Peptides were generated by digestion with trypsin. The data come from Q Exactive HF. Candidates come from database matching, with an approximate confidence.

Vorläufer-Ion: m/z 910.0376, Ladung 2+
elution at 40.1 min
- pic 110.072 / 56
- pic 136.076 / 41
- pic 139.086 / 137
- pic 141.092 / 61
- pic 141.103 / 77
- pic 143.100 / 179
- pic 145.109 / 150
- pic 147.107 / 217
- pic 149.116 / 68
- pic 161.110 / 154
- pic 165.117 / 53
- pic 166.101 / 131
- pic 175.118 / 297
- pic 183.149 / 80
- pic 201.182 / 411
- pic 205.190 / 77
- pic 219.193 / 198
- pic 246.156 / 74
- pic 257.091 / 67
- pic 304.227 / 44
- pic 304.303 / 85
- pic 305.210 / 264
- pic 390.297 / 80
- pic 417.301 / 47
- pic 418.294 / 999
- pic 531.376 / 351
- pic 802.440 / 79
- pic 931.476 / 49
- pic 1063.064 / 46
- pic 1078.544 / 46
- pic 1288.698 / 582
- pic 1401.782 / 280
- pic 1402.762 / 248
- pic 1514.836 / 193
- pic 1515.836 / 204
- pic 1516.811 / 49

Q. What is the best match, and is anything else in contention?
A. (+304.21)-ILPIFEGTNEILR, secure, 99%

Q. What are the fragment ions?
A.
- 175.118: y1
- 802.440: y7
- 931.476: y8
- 1078.544: y9
- 1288.698: y11
- 1401.782: y12
- 418.294: b1
- 531.376: b2
- 1514.836: b11-NH3
- 390.297: a1
- 305.210: tag ion
- 1515.836: b11-NH3 iso1

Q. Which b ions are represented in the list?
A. b1 and b2.

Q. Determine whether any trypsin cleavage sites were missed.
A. None present.

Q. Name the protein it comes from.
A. Acyl-CoA dehydrogenase family, member 9 (A0A3Q1GTV1), residues 202 to 214.

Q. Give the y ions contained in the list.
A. y1, y7, y8, y9, y11 and y12.